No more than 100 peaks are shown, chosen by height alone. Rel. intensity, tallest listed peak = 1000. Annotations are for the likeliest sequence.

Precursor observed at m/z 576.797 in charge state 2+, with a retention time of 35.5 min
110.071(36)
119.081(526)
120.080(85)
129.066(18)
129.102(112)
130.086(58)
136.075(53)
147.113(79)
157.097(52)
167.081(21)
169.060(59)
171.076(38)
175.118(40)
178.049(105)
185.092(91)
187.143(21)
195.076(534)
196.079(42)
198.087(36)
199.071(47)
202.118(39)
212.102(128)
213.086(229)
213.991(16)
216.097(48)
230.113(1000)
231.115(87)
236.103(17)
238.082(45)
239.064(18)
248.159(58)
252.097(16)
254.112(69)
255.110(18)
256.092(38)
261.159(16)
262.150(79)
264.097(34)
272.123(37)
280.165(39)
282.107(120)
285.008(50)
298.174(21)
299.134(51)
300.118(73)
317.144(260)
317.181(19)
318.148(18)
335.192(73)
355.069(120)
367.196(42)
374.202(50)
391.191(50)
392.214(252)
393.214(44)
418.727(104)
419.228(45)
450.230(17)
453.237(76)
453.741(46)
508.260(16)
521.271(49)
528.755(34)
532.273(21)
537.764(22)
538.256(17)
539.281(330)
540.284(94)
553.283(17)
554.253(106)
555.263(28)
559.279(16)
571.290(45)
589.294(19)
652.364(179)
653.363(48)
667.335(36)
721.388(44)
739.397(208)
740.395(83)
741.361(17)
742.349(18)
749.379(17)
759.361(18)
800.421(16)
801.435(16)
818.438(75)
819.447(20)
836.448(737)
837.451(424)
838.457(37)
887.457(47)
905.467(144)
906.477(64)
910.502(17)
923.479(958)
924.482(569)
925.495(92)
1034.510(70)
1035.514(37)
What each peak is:
ion	m/z
imm(F)	120.080
y1-H2O	129.102
y1-NH3	130.086
y1	147.113
int SP-CO	157.097
int SP-H2O	167.081
int SP	185.092
int QS-H2O	198.087
a2	202.118
b2-H2O	212.102
b2-NH3	213.086
int QS	216.097
b2	230.113
b2 isotope	231.115
y2	248.159
int SPS-H2O	254.112
int LF	261.159
int SPS	272.123
int PSL-H2O	280.165
int PSL	298.174
b3-H2O	299.134
b3-NH3	300.118
b3	317.144
y3-H2O	317.181
b3 isotope	318.148
y3	335.192
y4-H2O	374.202
y4	392.214
y4 isotope	393.214
y8++	418.727
y8++ isotope	419.228
y9-H2O++	453.237
y9-H2O++ isotope	453.741
y5-H2O	521.271
y5	539.281
y5 isotope	540.284
int PSLFGS	589.294
y6	652.364
y6 isotope	653.363
y7-H2O	721.388
y7	739.397
y7 isotope	740.395
y8-H2O	818.438
y8-H2O isotope	819.447
y8	836.448
y8 isotope	837.451
y8 2nd isotope	838.457
y9-H2O	905.467
y9-H2O isotope	906.477
y9	923.479
y9 isotope	924.482
y10-NH3	1034.510
y10-NH3 isotope	1035.514
Call: TQSPSLFGSTK
Estimated confidence: almost certain
Mods: none | Chemical formula: C50H81N13O18 | Calculated mass: 1151.5823 Da | Matched intensity: 73% | From protein: Nuclear pore complex protein Nup50 (NUP50, Q9UKX7) | Taxon: Homo sapiens | Precursor neutral mass: 1151.579 Da | Residues the ladder does not order: T1-Q2

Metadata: Sample organism: Homo sapiens. Spectra were acquired by HCD fragmentation.